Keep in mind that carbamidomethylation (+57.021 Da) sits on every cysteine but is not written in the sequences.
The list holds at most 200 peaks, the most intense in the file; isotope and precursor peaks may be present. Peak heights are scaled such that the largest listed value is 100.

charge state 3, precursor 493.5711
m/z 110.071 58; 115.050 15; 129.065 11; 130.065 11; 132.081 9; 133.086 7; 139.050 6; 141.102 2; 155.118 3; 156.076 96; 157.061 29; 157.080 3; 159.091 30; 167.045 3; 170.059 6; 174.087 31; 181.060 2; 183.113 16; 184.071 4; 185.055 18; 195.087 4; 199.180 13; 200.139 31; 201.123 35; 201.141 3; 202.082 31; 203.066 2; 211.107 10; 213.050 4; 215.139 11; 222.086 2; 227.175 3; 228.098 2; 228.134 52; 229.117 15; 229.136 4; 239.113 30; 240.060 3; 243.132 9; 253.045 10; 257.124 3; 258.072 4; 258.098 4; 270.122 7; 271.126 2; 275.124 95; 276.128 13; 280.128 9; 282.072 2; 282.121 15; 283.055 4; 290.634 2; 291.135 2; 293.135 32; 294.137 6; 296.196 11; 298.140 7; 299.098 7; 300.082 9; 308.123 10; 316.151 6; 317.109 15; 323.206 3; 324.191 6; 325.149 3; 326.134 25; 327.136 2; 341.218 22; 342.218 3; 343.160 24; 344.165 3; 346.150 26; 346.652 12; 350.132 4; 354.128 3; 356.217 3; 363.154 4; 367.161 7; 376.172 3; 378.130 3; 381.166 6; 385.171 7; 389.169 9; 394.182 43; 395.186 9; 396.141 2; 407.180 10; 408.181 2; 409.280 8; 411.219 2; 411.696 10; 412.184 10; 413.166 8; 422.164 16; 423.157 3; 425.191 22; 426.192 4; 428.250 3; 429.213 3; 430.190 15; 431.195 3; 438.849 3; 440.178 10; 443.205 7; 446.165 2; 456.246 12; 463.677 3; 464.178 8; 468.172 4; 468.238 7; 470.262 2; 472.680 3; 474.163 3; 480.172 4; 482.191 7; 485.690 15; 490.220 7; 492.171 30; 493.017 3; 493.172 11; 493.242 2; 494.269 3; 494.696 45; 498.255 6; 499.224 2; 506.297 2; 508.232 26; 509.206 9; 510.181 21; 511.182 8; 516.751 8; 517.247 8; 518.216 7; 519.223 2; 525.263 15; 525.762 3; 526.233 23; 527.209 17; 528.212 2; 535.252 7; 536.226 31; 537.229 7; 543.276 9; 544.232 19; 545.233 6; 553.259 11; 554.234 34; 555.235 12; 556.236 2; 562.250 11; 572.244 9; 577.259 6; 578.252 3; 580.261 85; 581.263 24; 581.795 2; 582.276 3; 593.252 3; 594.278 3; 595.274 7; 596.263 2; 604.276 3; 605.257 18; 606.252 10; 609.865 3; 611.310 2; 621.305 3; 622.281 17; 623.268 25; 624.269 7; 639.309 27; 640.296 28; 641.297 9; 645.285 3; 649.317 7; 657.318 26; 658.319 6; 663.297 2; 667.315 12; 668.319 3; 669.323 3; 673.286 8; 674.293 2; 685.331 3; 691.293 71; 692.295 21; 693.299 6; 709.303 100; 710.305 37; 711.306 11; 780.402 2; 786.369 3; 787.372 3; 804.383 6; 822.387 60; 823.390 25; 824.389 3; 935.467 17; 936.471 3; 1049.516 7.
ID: NSDLNLLEWTHH
Chance of being right: 0.99
Alternative assignments: -
Mods: none
Molecular formula: C65H95N19O21
Precursor error: -2.4 ppm
Species: Homo sapiens
Stretches of unproven order: N1-S2
Peak assignments: 156.076 (y1); 293.135 (y2); 394.182 (y3); 580.261 (y4); 290.634 (y4^2+); 709.303 (y5); 822.387 (y6); 411.696 (y6^2+); 935.467 (y7); 468.238 (y7^2+); 1049.516 (y8); 525.263 (y8^2+); 202.082 (b2); 317.109 (b3); 430.190 (b4); 544.232 (b5); 657.318 (b6); 275.124 (y2-18); 376.172 (y3-18); 562.250 (y4-18); 691.293 (y5-18); 346.150 (y5-18^2+); 804.383 (y6-18); 516.751 (y8-17^2+); 184.071 (b2-18); 185.055 (b2-17); 299.098 (b3-18); 300.082 (b3-17); 412.184 (b4-18); 413.166 (b4-17); 527.209 (b5-17); 640.296 (b6-17); 174.087 (a2); 199.180 (LL-28 internal); 200.139 (LN-28 internal); 201.123 (DL-28 internal); 203.066 (SD internal); 215.139 (LE-28 internal); 227.175 (LL internal); 228.134 (LN internal); 229.117 (DL internal); 239.113 (TH internal); 243.132 (LE internal); 298.140 (SDL-18 internal); 316.151 (SDL internal); 341.218 (LNL internal); 343.160 (DLN internal); 356.217 (LLE internal); 407.180 (WTH-18 internal); 425.191 (WTH internal); 429.213 (LEW internal); 456.246 (DLNL internal); 470.262 (NLLE internal); 554.234 (EWTH internal); 110.071 (immonium H); 159.091 (immonium W); 157.080 (y1 iso1); 201.141 (LN-28 internal iso1); 229.136 (LN internal iso1); 276.128 (y2-18 iso1); 294.137 (y2 iso1); 342.218 (LNL internal iso1); 344.165 (DLN internal iso1); 346.652 (y5-18^2+ iso1); 395.186 (y3 iso1); 408.181 (WTH-18 internal iso1); 426.192 (WTH internal iso1); 431.195 (b4 iso1); 517.247 (y8-17^2+ iso1); 525.762 (y8^2+ iso1); 528.212 (b5-17 iso1); 545.233 (b5 iso1); 555.235 (EWTH internal iso1); 556.236 (EWTH internal iso2); 581.263 (y4 iso1); 641.297 (b6-17 iso1); 658.319 (b6 iso1); 692.295 (y5-18 iso1); 693.299 (y5-18 iso2); 710.305 (y5 iso1); 711.306 (y5 iso2); 823.390 (y6 iso1); 824.389 (y6 iso2); 936.471 (y7 iso1)

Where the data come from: The analysed material came from Homo sapiens. For these spectra the fragmentation method was HCD.